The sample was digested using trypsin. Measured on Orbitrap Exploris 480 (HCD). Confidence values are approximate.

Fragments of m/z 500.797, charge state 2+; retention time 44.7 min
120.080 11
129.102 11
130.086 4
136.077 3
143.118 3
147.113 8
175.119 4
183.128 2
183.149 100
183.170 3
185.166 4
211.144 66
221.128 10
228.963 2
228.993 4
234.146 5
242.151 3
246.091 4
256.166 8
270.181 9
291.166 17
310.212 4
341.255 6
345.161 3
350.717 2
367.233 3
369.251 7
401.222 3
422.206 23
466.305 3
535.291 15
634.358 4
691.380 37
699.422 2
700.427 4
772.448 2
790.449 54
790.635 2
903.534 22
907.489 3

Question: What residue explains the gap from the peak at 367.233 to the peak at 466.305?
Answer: The gap amounts to 99.072; the matching residue is valine (V) at residue mass 99.068.

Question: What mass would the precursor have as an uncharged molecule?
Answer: Taking the proton mass 1.00728 off the m/z and then multiplying by 2 gives 999.579 Da.

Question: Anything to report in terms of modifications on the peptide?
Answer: No reportable modification.

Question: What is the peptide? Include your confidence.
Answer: PLVGVIMGSK (99%)

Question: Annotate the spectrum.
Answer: 147.113 = y_1+, 234.146 = y_2+, 291.166 = y_3+, 422.206 = y_4+, 535.291 = y_5+, 634.358 = y_6+, 691.380 = y_7+, 790.449 = y_8+, 903.534 = y_9+, 211.144 = b_2+, 310.212 = b_3+, 367.233 = b_4+, 466.305 = b_5+, 129.102 = y_1-H2O+, 130.086 = y_1-NH3+, 183.149 = a_2+, 256.166 = internal VGV, 270.181 = internal LVG, 369.251 = internal LVGV, 401.222 = internal GVIM

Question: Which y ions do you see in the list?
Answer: y1, y2, y3, y4, y5, y6, y7, y8 and y9.